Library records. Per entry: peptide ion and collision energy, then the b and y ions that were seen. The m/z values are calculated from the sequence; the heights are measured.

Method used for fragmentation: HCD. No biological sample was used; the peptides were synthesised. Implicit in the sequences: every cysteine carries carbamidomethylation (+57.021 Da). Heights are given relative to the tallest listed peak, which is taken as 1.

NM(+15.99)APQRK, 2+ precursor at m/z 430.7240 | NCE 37
1) 147.113(0.030) [y1]
2) 262.086(0.410) [b2]
3) 264.666(0.170) [y4(2+)]
4) 300.185(0.060) [y5(2+)]
5) 303.214(0.060) [y2]
6) 333.123(0.030) [b3]
7) 373.703(0.040) [y6(2+)]
8) 431.272(0.060) [y3]
9) 528.325(1.000) [y4]
10) 599.362(0.690) [y5]
11) 746.398(0.020) [y6]

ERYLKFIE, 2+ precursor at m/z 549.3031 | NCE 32
1) 148.060(0.170) [y1]
2) 261.145(0.300) [y2]
3) 286.151(0.070) [b2]
4) 345.700(0.050) [b5(2+)]
5) 408.213(0.020) [y3]
6) 419.235(0.560) [b6(2+)]
7) 449.214(0.080) [b3]
8) 475.777(0.330) [b7(2+)]
9) 484.782(0.100) [y7(2+)]
10) 536.308(0.030) [y4]
11) 562.298(0.270) [b4]
12) 690.393(1.000) [b5]
13) 837.462(0.560) [b6]
14) 950.546(0.040) [b7]

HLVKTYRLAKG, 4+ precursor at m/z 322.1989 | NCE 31
1) 204.134(0.120) [y2]
2) 251.150(1.000) [b2]
3) 272.682(0.030) [y5(2+)]
4) 275.171(0.040) [y3]
5) 290.184(0.030) [b5(2+)]
6) 300.180(0.040) [b7(3+)]
7) 337.875(0.020) [b8(3+)]
8) 350.219(0.210) [b3]
9) 354.214(0.280) [y6(2+)]
10) 361.554(0.040) [b9(3+)]
11) 383.577(0.020) [y10(3+)]
12) 388.255(0.020) [y4]
13) 404.737(0.270) [y7(2+)]
14) 449.767(0.030) [b7(2+)]
15) 468.785(0.030) [y8(2+)]
16) 478.314(0.020) [b4]
17) 506.309(0.050) [b8(2+)]
18) 541.827(0.010) [b9(2+)]
19) 544.357(0.050) [y5]
20) 707.420(0.060) [y6]
21) 808.468(0.050) [y7]

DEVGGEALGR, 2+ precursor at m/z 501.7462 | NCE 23
1) 232.140(0.050) [y2]
2) 245.077(0.720) [b2]
3) 344.145(0.170) [b3]
4) 345.224(0.040) [y3]
5) 379.711(0.220) [y8(2+)]
6) 401.167(0.050) [b4]
7) 416.262(0.100) [y4]
8) 458.188(0.010) [b5]
9) 545.304(0.040) [y5]
10) 587.231(0.010) [b6]
11) 602.326(0.180) [y6]
12) 658.268(0.010) [b7]
13) 659.347(1.000) [y7]
14) 758.416(0.460) [y8]
15) 771.352(0.010) [b8]

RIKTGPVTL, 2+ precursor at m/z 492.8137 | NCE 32
1) 132.102(0.210) [y1]
2) 233.150(1.000) [y2]
3) 270.192(0.110) [b2]
4) 278.682(0.020) [b5(2+)]
5) 327.208(0.260) [b6(2+)]
6) 376.742(0.920) [b7(2+)]
7) 398.287(0.230) [b3]
8) 427.266(0.440) [b8(2+)]
9) 429.271(0.050) [y4]
10) 486.292(0.020) [y5]
11) 499.335(0.160) [b4]
12) 556.357(0.450) [b5]
13) 587.340(0.010) [y6]
14) 653.409(0.090) [b6]
15) 715.435(0.030) [y7]
16) 752.478(0.870) [b7]
17) 828.519(0.010) [y8]
18) 853.525(0.060) [b8]

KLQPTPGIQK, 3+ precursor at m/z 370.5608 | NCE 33
1) 147.113(0.150) [y1]
2) 185.626(0.020) [b3(2+)]
3) 242.186(0.170) [b2]
4) 271.668(0.190) [y5(2+)]
5) 275.171(0.290) [y2]
6) 284.676(0.070) [b5(2+)]
7) 370.245(0.990) [b3]
8) 388.255(0.080) [y3]
9) 445.277(0.370) [y4]
10) 467.298(0.100) [b4]
11) 542.330(1.000) [y5]
12) 568.345(0.040) [b5]
13) 643.377(0.020) [y6]
14) 722.420(0.020) [b7]

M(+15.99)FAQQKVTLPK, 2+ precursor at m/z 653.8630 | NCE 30
1) 147.113(0.120) [y1]
2) 244.166(1.000) [y2]
3) 295.111(0.180) [b2]
4) 357.250(0.090) [y3]
5) 366.148(0.170) [b3]
6) 458.297(0.100) [y4]
7) 471.293(0.010) [y8(2+)]
8) 475.742(0.010) [b8(2+)]
9) 494.207(0.050) [b4]
10) 506.811(0.140) [y9(2+)]
11) 532.284(0.010) [b9(2+)]
12) 557.366(0.080) [y5]
13) 580.345(0.060) [y10(2+)]
14) 622.265(0.050) [b5]
15) 685.461(0.080) [y6]
16) 750.360(0.010) [b6]
17) 813.519(0.100) [y7]
18) 849.429(0.070) [b7]
19) 941.578(0.130) [y8]
20) 950.476(0.070) [b8]
21) 1012.615(0.200) [y9]
22) 1063.560(0.290) [b9]
23) 1159.683(0.010) [y10]